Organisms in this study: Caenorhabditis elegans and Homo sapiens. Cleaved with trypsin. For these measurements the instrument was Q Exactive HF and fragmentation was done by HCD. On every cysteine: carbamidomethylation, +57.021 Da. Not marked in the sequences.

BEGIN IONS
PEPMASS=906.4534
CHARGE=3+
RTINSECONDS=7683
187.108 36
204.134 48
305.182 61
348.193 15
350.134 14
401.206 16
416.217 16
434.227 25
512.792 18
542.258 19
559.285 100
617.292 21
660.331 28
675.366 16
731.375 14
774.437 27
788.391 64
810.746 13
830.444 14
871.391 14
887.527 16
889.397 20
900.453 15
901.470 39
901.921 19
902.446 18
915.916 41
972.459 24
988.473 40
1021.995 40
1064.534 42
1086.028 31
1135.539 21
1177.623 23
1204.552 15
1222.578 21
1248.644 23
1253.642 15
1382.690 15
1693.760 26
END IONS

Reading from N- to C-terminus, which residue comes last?
Lysine, K.

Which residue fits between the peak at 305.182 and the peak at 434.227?
They sit 129.045 apart, and that matches glutamate (E) (residue mass 129.043).

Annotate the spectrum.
{"y2+": 204.134, "y3+": 305.182, "y4+": 434.227, "y6+": 675.366, "y7+": 774.437, "y8+": 887.527, "y9++": 512.792, "y11+": 1253.642, "y12+": 1382.690, "y22+++": 810.746, "b9+": 889.397, "b10+": 988.473, "b11+": 1135.539, "b12+": 1222.578, "b16+": 1693.760, "b17++": 915.916, "b18++": 972.459, "b19++": 1021.995, "b20++": 1086.028, "y2-NH3+": 187.108, "y4-H2O+": 416.217, "b9-H2O+": 871.391, "b12-H2O+": 1204.552, "prec-H2O+++": 900.453, "int(FSI)": 348.193, "int(IETG)": 401.206}

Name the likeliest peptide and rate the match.
1) TADGRDVSSVFSIENDHLVQIETGK (secure, 99%)